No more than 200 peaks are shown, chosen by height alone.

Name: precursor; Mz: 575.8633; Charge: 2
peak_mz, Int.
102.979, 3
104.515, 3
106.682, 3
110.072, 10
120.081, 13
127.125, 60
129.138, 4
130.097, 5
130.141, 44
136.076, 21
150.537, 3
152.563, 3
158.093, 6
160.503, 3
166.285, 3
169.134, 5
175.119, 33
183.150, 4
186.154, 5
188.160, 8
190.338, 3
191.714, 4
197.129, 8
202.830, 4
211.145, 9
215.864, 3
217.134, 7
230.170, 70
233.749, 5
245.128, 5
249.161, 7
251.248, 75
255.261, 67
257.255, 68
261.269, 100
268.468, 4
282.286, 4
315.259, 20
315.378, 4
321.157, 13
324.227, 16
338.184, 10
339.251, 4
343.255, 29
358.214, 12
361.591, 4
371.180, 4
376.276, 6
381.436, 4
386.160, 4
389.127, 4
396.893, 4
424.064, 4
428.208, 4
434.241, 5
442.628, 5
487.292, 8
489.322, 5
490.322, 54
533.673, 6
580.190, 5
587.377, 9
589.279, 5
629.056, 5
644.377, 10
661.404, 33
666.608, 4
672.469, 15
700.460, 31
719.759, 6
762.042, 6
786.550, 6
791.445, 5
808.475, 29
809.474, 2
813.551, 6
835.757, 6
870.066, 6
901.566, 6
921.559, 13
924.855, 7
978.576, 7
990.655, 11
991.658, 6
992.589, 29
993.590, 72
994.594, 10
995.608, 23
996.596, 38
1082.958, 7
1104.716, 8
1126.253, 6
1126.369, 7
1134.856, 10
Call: [TMT6plex]-IFPILYR
Confidence: high
Chemical formula: C55[13C]4H92N11[15N]O11; Monoisotopic mass: 1149.7113 Da; Precursor mass error: +0.6 ppm; Matched intensity: 41%; Bond coverage: 6 of 6; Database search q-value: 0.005
Peak assignments: whole tag (230.17); tag reporter (127.13); b2 (490.32); tag reporter (130.14); y1 (175.12); y5 (661.40); b4 (700.46); y6 (808.48); b1 (343.26); immonium Y (136.08); a1 (315.26); internal-PIL (324.23); a4 (672.47); immonium F (120.08); y2-17 (321.16); internal-FPI (358.21); y2 (338.18); y5-17 (644.38); b3 (587.38); internal-PILY (487.29); y1-17 (158.09); b5 (813.55); y6-17 (791.45); y3-17 (434.24); tag reporter (129.14); y6 isotope (809.47)

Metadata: Sampled organism(s): Mytilus galloprovincialis. Sample conditions: run type: fraction series; material: gills; mixed conditions: control, solvent control (acetone) and TDCPP 10 µg/L at 7 and 28 days; extract: high pH reversed-phase peptide fraction; fraction: fraction 8. The protease here was trypsin. Which instrument? LTQ Orbitrap Elite.